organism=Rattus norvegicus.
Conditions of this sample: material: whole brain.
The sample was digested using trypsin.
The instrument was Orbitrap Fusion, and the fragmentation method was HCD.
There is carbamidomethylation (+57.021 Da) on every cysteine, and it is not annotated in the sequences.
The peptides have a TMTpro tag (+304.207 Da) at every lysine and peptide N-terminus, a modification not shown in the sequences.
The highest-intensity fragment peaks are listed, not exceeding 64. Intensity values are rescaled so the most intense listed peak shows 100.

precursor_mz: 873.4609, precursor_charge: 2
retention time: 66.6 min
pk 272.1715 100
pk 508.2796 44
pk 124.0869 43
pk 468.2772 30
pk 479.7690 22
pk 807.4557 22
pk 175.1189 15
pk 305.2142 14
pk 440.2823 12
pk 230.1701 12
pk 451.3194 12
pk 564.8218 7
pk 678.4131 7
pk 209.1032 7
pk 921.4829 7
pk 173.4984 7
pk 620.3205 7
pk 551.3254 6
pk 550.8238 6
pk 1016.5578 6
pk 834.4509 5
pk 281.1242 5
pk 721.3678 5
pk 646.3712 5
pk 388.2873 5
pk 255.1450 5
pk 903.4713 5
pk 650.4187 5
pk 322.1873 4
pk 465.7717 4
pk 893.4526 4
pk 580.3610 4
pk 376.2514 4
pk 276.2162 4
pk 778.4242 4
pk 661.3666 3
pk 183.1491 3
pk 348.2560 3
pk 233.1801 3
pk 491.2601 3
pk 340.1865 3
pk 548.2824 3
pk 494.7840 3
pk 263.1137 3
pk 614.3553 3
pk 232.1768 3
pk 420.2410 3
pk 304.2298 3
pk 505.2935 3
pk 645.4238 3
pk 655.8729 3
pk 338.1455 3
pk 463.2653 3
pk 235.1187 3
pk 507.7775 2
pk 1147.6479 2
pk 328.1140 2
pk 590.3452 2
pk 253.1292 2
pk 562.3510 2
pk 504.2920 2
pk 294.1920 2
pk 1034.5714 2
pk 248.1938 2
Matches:
1. AEDTISILPDDPR [99%]
Calculated mass: 1744.9168 Da
Precursor mass error: -5.5 ppm
Explained intensity: 35%
Bonds covered: 10 of 12
Species: Rattus norvegicus
Annotated peaks: [(175.12, "y1+"), (255.15, "y2-NH3+"), (272.17, "y2+"), (305.21, "tag ion"), (328.11, "internal PDD"), (348.26, "a1+"), (376.25, "b1+"), (505.29, "b2+"), (620.32, "b3+"), (721.37, "b4+"), (834.45, "b5+"), (903.47, "b6-H2O+"), (921.48, "b6+"), (1016.56, "b7-H2O+"), (1034.57, "b7+"), (1147.65, "b8+")]